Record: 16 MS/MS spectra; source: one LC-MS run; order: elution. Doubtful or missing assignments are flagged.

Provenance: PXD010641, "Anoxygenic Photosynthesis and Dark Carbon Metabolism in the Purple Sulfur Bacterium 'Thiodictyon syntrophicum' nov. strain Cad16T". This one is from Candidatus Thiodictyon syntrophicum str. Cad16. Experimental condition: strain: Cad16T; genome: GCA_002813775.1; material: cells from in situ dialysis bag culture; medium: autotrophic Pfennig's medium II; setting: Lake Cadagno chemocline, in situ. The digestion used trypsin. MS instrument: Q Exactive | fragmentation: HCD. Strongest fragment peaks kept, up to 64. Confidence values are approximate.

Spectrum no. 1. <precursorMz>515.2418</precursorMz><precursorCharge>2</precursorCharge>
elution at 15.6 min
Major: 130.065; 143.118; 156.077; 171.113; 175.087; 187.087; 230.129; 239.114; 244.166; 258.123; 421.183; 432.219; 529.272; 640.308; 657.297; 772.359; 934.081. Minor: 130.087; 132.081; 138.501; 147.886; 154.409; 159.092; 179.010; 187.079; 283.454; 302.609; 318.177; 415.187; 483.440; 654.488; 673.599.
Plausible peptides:
#1 AWNEPGGGNK - highly likely, 90%
Precursor error: +1.4 ppm
Protein: Protein HflK (THSYN_15670, A0A2K8U9L2)
Residues: 2-11
Ions assigned: 318.177 y3+ +GNK | 432.219 y5+ +GG | 529.272 y6+ +P | 772.359 y8+ +NE | 258.123 b2+ +AW | 130.087 y1-NH3+ | 640.308 y7-H2O+ | 230.129 a2+ | 159.092 immonium W

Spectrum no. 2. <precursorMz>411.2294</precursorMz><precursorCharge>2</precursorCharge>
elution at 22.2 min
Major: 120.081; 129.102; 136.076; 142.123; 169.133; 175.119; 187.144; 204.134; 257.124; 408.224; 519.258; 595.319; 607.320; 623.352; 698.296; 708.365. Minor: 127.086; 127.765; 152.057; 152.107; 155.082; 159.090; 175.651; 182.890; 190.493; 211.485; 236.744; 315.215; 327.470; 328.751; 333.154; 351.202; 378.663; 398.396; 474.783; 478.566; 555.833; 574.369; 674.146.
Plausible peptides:
#1 ITAQGFGK - almost certain, 99%
Precursor error: -0.1 ppm
Protein: OmpA-like domain-containing protein (THSYN_05430, A0A2K8U4C5)
Residues: 305-312
Ions assigned: 204.134 y2+ +GK | 351.202 y3+ +F | 408.224 y4+ +G | 607.320 y6+ +AQ | 708.365 y7+ +T | 129.102 y1-H2O+ | 519.258 y5-NH3+ | 187.144 a2+ | 257.124 internal-AQG | 333.154 internal-QGF | 120.081 immonium F

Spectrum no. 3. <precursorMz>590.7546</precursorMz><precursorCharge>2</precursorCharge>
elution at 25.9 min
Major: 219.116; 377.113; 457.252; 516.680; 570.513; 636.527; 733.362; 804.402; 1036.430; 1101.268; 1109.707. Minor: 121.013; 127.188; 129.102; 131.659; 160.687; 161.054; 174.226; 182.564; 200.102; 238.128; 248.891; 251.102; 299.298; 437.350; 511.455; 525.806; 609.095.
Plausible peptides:
#1 DNM[Oxidation]AFEPGQR - highly likely, 90%
Precursor error: -2.7 ppm
Protein: Protein translocase subunit SecA (secA, A0A2K8U3E1)
Residues: 216-225
Ions assigned: 457.252 y4+ | 733.362 y6+ +FE | 804.402 y7+ +A | 377.113 b3+ +DNM[Oxidation]

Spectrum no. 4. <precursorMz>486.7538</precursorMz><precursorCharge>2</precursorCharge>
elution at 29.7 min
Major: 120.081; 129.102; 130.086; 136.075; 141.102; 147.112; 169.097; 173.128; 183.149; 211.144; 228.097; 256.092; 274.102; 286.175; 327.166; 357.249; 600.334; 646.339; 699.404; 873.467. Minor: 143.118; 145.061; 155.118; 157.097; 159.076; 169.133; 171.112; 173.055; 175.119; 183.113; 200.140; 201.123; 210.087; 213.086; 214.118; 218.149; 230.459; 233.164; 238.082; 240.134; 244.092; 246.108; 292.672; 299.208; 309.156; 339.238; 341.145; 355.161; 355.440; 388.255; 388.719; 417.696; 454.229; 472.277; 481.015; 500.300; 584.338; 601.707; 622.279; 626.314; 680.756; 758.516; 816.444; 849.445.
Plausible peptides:
#1 DGTVGADPIK - almost certain, 99%
Precursor error: +0.7 ppm
Protein: Hydrolase (THSYN_20705, A0A2K8UC95)
Residues: 72-81
Ions assigned: 147.112 y1+ +K | 357.249 y3+ +PI | 472.277 y4+ +D | 600.334 y6+ +GA | 699.404 y7+ +V | 173.055 b2+ +DG | 274.102 b3+ +T | 129.102 y1-H2O+ | 130.086 y1-NH3+ | 339.238 y3-H2O+ | 256.092 b3-H2O+ | 355.161 b4-H2O+ | 145.061 a2+ | 246.108 a3+ | 244.092 internal-GAD | 341.145 internal-GADP

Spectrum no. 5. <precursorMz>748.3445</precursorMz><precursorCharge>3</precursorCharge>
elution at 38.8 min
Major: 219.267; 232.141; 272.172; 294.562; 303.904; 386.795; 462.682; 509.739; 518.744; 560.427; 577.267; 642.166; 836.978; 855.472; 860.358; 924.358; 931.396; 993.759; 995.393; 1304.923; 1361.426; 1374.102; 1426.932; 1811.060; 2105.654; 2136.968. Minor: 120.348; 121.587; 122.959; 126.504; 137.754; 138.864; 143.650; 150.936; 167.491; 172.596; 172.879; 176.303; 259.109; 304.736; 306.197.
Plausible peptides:
#1 QAVSHAQAGADIVAPSDM[Oxidation]MDGR - less likely, 35%
#2 QAVSHAQAGADIVAPSDMM[Oxidation]DGR - less likely, 25%
Too few site-determining ions to place the modification firmly.
Ions assigned for the leading candidate: 232.141 y2+ +GR | 924.358 y8+ | 462.682 y8++ | 995.393 y9+ +A | 518.744 b11++ | 860.358 y8-CH4SO+ | 931.396 y9-CH4SO+ | 577.267 b6-NH3+ | 509.739 b11-H2O++

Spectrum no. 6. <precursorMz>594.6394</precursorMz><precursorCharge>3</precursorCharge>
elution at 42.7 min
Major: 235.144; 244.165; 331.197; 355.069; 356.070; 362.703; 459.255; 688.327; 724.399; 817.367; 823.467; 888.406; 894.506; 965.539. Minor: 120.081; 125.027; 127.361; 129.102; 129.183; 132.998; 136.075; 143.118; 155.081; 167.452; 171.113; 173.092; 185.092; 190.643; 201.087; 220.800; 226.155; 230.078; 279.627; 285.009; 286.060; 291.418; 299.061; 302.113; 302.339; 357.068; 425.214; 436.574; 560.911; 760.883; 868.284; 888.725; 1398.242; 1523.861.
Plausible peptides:
#1 RPELIDVAAEGGDGASPK - highly likely, 90%
Precursor error: +0.5 ppm
Protein: Lon protease (lon, A0A2K8UAJ6)
Residues: 781-798
Ions assigned: 244.165 y2+ +PK | 331.197 y3+ +S | 459.255 y5+ +GA | 688.327 y8+ +GGD | 817.367 y9+ +E | 888.406 y10+ +A | 724.399 b6+ | 362.703 b6++ | 823.467 b7+ +V | 894.506 b8+ +A | 965.539 b9+ +A | 129.102 y1-H2O+ | 226.155 y2-H2O+ | 143.118 internal-VA-CO | 171.113 internal-VA | 173.092 internal-AE-CO | 185.092 internal-SP | 201.087 internal-AE | 230.078 internal-GGD

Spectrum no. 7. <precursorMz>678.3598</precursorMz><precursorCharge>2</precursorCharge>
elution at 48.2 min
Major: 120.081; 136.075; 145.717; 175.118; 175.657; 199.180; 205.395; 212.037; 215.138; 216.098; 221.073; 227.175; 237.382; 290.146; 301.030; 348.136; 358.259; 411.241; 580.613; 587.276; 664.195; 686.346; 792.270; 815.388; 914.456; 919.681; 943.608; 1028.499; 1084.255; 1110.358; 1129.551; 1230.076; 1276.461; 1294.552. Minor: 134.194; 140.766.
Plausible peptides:
#1 ILTNVEVPAEDR - almost certain, 99%
Precursor error: -3.1 ppm
Protein: L-dopachrome isomerase (THSYN_03235, A0A2K8UGC6)
Residues: 6-17
Ions assigned: 175.118 y1+ +R | 290.146 y2+ +D | 587.276 y5+ +PAE | 686.346 y6+ +V | 815.388 y7+ +E | 914.456 y8+ +V | 1028.499 y9+ +N | 1129.551 y10+ +T | 227.175 b2+ +IL | 199.180 a2+ | 215.138 internal-LT | 216.098 internal-TN

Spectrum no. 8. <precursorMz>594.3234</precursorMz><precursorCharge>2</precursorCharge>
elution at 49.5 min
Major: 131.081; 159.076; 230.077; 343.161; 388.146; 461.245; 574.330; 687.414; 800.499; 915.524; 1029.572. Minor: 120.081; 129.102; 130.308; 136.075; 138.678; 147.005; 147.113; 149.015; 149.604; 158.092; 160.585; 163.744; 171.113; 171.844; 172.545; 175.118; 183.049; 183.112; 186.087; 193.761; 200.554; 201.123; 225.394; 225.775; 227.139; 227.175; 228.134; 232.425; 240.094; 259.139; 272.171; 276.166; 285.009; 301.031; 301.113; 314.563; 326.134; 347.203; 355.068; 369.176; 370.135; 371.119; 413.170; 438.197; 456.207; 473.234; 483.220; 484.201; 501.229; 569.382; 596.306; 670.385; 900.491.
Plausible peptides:
#1 SANDILLNATR - almost certain, 99%
Precursor error: +1.4 ppm
Protein: Cell division protein FtsZ (ftsZ, A0A2K8U3L6)
Residues: 185-195
Ions assigned: 175.118 y1+ +R | 276.166 y2+ +T | 347.203 y3+ +A | 461.245 y4+ +N | 574.330 y5+ +L | 687.414 y6+ +L | 800.499 y7+ +I | 915.524 y8+ +D | 1029.572 y9+ +N | 159.076 b2+ +SA | 388.146 b4+ +ND | 501.229 b5+ +I | 158.092 y1-NH3+ | 259.139 y2-NH3+ | 670.385 y6-NH3+ | 370.135 b4-H2O+ | 371.119 b4-NH3+ | 483.220 b5-H2O+ | 484.201 b5-NH3+ | 596.306 b6-H2O+ | 131.081 a2+ | 473.234 a5+ | 186.087 internal-AN | 227.175 internal-IL | 228.134 internal-LN | 230.077 internal-ND | 301.113 internal-AND | 343.161 internal-NDI

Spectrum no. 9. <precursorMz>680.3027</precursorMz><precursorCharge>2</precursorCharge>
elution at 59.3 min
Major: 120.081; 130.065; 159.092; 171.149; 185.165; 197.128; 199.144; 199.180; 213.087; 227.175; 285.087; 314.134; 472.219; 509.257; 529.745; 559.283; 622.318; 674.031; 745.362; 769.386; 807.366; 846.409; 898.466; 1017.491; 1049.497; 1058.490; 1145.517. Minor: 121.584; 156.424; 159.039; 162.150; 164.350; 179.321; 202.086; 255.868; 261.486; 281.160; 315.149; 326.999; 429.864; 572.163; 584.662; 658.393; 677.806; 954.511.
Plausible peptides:
#1 WDPDTWPSEAR - highly likely, 90%
Precursor error: +1.3 ppm
Protein: Uptake hydrogenase large subunit (THSYN_28235, A0A2K8UFX1)
Residues: 489-499
Ions assigned: 559.283 y5+ | 745.362 y6+ +W | 846.409 y7+ +T | 1058.490 y9+ +PD | 529.745 y9++ | 472.219 y8-H2O++ | 314.134 internal-PDT | 159.092 immonium W

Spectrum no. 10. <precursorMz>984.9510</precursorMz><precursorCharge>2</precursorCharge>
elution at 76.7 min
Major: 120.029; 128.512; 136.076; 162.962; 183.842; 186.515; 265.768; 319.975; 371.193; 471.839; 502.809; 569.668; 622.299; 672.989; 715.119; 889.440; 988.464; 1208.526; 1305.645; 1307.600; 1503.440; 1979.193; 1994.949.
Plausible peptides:
#1 LGEAYQVADDLGDAMASSR - about even, 60%
Ions assigned: 622.299 y6+ | 1208.526 y12+ | 1307.600 y13+ +V | 371.193 b4+ | 136.076 immonium Y

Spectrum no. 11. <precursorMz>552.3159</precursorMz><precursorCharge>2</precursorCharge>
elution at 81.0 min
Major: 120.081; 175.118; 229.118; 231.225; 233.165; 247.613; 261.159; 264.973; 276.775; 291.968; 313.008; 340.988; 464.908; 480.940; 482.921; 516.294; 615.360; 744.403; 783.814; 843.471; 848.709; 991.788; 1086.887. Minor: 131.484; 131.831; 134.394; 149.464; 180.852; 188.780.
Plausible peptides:
#1 FLVEVPFPR - almost certain, 99%
Precursor error: -0.2 ppm
Protein: Uncharacterized protein (THSYN_09850, A0A2K8U6N9)
Residues: 54-62
Ions assigned: 175.118 y1+ +R | 516.294 y4+ +PFP | 615.360 y5+ +V | 744.403 y6+ +E | 843.471 y7+ +V | 261.159 b2+ +FL | 233.165 a2+ | 229.118 internal-VE | 120.081 immonium F

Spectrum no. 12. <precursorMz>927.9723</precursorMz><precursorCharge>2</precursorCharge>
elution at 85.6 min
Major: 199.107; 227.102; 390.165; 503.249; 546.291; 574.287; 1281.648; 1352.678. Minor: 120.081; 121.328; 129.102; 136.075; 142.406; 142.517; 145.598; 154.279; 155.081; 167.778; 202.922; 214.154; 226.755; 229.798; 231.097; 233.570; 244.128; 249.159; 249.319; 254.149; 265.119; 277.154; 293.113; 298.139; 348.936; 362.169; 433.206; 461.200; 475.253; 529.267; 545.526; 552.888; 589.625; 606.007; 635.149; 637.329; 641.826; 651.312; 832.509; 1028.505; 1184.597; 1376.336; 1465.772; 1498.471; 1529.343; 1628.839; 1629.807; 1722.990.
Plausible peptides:
#1 PEYLAPGVYVEEVSFR - highly likely, 90%
Precursor error: +5.4 ppm
Protein: Phage tail protein (THSYN_15330, A0A2K8U9E4)
Residues: 2-17
Ions assigned: 637.329 y5+ | 1028.505 y8+ +YVE | 1184.597 y10+ +GV | 1281.648 y11+ +P | 1352.678 y12+ +A | 1465.772 y13+ +L | 1628.839 y14+ +Y | 227.102 b2+ +PE | 390.165 b3+ +Y | 503.249 b4+ +L | 574.287 b5+ +A | 199.107 a2+ | 362.169 a3+ | 475.253 a4+ | 546.291 a5+ | 155.081 internal-PG | 249.159 internal-YL-CO | 254.149 internal-PGV | 265.119 internal-EY-CO | 277.154 internal-YL | 293.113 internal-EY | 120.081 immonium F | 136.075 immonium Y

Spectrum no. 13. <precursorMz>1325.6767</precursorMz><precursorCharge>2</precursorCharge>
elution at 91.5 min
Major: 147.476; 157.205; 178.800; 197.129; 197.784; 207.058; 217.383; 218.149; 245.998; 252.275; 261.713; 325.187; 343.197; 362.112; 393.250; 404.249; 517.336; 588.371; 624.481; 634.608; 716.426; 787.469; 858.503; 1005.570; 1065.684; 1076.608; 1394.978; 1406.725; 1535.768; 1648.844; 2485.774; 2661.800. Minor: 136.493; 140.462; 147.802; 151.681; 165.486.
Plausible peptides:
#1 AGLTLGQM[Oxidation]DVIESNEAFAAQALSVAK - almost certain, 99%
Precursor error: +2.6 ppm
Protein: Acetyl-CoA acetyltransferase (THSYN_06770, A0A2K8U520)
Residues: 304-329
Ions assigned: 218.149 y2+ +AK | 404.249 y4+ +SV | 517.336 y5+ +L | 588.371 y6+ +A | 716.426 y7+ +Q | 787.469 y8+ +A | 858.503 y9+ +A | 1005.570 y10+ +F | 1076.608 y11+ +A | 1406.725 y14+ +SNE | 1535.768 y15+ +E | 1648.844 y16+ +I | 343.197 b4+ | 325.187 b4-H2O+

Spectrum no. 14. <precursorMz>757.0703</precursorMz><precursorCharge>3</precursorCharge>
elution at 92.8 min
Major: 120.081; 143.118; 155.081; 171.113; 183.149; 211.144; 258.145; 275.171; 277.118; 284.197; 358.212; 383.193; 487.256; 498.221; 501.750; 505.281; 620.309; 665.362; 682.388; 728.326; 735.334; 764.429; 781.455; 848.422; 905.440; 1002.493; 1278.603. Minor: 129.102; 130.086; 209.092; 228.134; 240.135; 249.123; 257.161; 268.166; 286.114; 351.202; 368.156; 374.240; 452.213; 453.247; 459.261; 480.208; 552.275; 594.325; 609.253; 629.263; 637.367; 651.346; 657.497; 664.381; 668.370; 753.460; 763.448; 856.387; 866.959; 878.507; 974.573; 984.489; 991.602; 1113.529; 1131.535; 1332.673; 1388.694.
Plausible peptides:
#1 VALLNGGGVPIFEPGLDDMVQK - almost certain, 99%
Precursor error: +2.9 ppm
Protein: UDP-glucose 6-dehydrogenase (THSYN_05605, A0A2K8U4L3)
Residues: 36-57
Ions assigned: 275.171 y2+ +QK | 374.240 y3+ +V | 505.281 y4+ +M | 620.309 y5+ +D | 735.334 y6+ +D | 848.422 y7+ +L | 905.440 y8+ +G | 1002.493 y9+ +P | 501.750 y9++ | 1131.535 y10+ +E | 1278.603 y11+ +F | 171.113 b2+ +VA | 284.197 b3+ +L | 682.388 b8+ | 781.455 b9+ +V | 878.507 b10+ +P | 991.602 b11+ +I | 129.102 y1-H2O+ | 130.086 y1-NH3+ | 257.161 y2-H2O+ | 258.145 y2-NH3+ | 984.489 y9-H2O+ | 1113.529 y10-H2O+ | 664.381 b8-H2O+ | 665.362 b8-NH3+ | 763.448 b9-H2O+ | 764.429 b9-NH3+ | 974.573 b11-NH3+ | 143.118 a2+ | 753.460 a9+ | 155.081 internal-PG | 183.149 internal-PI-CO | 211.144 internal-PI | 228.134 internal-LN | 249.123 internal-FE-CO | 268.166 internal-PGL | 277.118 internal-FE | 286.114 internal-NGGG | 358.212 internal-PIF | 383.193 internal-PGLD | 487.256 internal-PIFE | 498.221 internal-PGLDD | 629.263 internal-PGLDDM | 120.081 immonium F

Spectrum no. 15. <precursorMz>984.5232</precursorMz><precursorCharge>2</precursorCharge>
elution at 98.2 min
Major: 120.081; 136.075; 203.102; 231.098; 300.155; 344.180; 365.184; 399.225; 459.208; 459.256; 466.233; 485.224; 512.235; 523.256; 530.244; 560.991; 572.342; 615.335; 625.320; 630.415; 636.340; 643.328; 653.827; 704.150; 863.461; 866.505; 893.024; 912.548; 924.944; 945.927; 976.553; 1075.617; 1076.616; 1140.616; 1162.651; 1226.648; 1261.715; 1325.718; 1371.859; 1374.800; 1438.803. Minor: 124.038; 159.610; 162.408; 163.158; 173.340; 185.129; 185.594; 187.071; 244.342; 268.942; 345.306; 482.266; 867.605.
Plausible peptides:
#1 TELDALVSYLQVLGTM[Oxidation]AK - almost certain, 99%
Precursor error: +1.7 ppm
Protein: Cytochrome-c oxidase, cbb3-type subunit II (THSYN_08765, A0A2K8U630)
Residues: 239-256
Ions assigned: 365.184 y3+ +M[Oxidation]AK | 466.233 y4+ +T | 523.256 y5+ +G | 636.340 y6+ +L | 863.461 y8+ +QV | 976.553 y9+ +L | 1226.648 y11+ +SY | 1325.718 y12+ +V | 1438.803 y13+ +L | 231.098 b2+ +TE | 344.180 b3+ +L | 459.208 b4+ +D | 530.244 b5+ +A | 643.328 b6+ +L | 459.256 y5-CH4SO+ | 572.342 y6-CH4SO+ | 912.548 y9-CH4SO+ | 1075.617 y10-CH4SO+ | 1162.651 y11-CH4SO+ | 1261.715 y12-CH4SO+ | 1374.800 y13-CH4SO+ | 512.235 b5-H2O+ | 625.320 b6-H2O+ | 203.102 a2+ | 615.335 a6+ | 185.129 internal-AL | 187.071 internal-DA | 300.155 internal-LDA | 399.225 internal-DALV | 136.075 immonium Y | 1076.616 y10-CH4SO+ iso1

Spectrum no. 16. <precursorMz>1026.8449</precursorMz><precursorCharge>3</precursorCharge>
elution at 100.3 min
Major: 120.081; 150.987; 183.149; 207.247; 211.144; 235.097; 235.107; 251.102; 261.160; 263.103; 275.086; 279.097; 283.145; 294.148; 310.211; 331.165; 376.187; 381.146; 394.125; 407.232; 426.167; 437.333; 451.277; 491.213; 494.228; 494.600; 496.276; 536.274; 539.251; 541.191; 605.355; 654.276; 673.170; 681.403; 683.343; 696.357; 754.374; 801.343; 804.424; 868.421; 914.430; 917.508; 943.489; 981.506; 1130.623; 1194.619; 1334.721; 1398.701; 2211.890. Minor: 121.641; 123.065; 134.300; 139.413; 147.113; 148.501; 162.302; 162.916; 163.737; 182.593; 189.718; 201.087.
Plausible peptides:
#1 DFIDYFLPIVADAEAGFGGVLNAFELM[Oxidation]K - almost certain, 99%
Precursor error: +1.1 ppm
Protein: Isocitrate lyase (THSYN_16275, A0A2K8UAA6)
Residues: 146-173
Ions assigned: 147.113 y1+ +K | 294.148 y2+ +M[Oxidation] | 407.232 y3+ +L | 536.274 y4+ +E | 683.343 y5+ +F | 754.374 y6+ +A | 868.421 y7+ +N | 981.506 y8+ +L | 1194.619 y11+ +GGV | 1398.701 y13+ +GF | 263.103 b2+ +DF | 376.187 b3+ +I | 491.213 b4+ +D | 654.276 b5+ +Y | 801.343 b6+ +F | 914.430 b7+ +L | 804.424 y7-CH4SO+ | 917.508 y8-CH4SO+ | 1130.623 y11-CH4SO+ | 235.107 a2+ | 183.149 internal-LP-CO | 201.087 internal-AE | 211.144 internal-LP | 251.102 internal-DY-CO | 261.160 internal-FI | 279.097 internal-DY | 310.211 internal-PIV | 426.167 internal-DYF | 496.276 internal-PIVAD | 539.251 internal-FIDY | 120.081 immonium F